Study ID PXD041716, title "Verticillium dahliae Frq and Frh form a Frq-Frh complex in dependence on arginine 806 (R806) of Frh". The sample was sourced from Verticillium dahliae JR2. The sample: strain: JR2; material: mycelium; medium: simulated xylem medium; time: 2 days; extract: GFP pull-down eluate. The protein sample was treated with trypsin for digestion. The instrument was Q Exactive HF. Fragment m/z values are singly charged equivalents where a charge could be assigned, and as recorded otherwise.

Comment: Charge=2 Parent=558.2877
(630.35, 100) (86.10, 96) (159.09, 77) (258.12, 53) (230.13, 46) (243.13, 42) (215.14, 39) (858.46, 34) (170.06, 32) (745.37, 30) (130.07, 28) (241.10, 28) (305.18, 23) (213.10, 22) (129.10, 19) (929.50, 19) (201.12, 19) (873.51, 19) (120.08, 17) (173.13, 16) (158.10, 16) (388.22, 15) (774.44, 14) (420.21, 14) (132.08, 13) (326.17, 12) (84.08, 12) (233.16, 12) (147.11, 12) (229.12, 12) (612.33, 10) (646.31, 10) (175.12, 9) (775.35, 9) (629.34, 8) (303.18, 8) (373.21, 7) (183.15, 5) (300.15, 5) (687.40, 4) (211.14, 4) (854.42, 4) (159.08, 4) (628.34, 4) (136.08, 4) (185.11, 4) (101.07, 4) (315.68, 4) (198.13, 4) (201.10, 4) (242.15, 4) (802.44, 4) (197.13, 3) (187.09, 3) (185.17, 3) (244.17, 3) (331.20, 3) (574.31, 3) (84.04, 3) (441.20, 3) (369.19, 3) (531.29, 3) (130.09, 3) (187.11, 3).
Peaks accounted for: y1 +K (147.11); y3 +GT (305.18); y4 +D (420.21); y6 +PI (630.35); y6++ (315.68); y7 +D (745.37); y8 +I (858.46); y9 +A (929.50); b2 +WA (258.12); y1-H2O (129.10); y1-NH3 (130.09); y6-H2O (612.33); a2 (230.13); GT internal (159.08); PI-CO internal (183.15); ID-CO internal (201.12); PI internal (211.14); ID internal (229.12); AID internal (300.15); IDP internal (326.17); DPID internal (441.20); Imm-K-NH3 (84.08); Imm-L/I (86.10); Imm-W (159.09)
Candidate: WAIDPIDGTK, probability 99%
Elemental formula: C51H78N12O16; Calculated mass: 1114.5659 Da; Precursor error: -4.5 ppm; Bonds covered: 7 of 9; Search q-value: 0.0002; Neutral mass: 1114.561 Da; Specificity: one end was not made by the enzyme